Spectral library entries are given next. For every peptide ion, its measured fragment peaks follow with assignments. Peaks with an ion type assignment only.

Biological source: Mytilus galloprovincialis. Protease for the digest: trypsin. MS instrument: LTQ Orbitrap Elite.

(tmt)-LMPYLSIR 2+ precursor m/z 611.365
BEGIN PEAKS
1221.7236 | 10 "precursor"
879.4767 | 18 "y7"
847.4966 | 9 "b5"
748.4345 | 30 "y6"
734.4105 | 38 "b4"
731.4062 | 11 "y6-NH3"
706.4155 | 16 "a4"
474.2940 | 56 "b2"
461.2390 | 14 "int. PYLS"
446.2990 | 8 "a2"
392.1636 | 10 "int. MPY"
375.2338 | 8 "y3"
374.2074 | 16 "int. PYL"
343.2542 | 48 "b1"
315.2590 | 29 "a1"
271.1765 | 7 "y2-NH3"
230.1702 | 100 "intact tag"
175.1187 | 41 "y1"
158.0922 | 10 "y1-NH3"
136.0754 | 10 "immonium Y"
END PEAKS
How sure: 0.99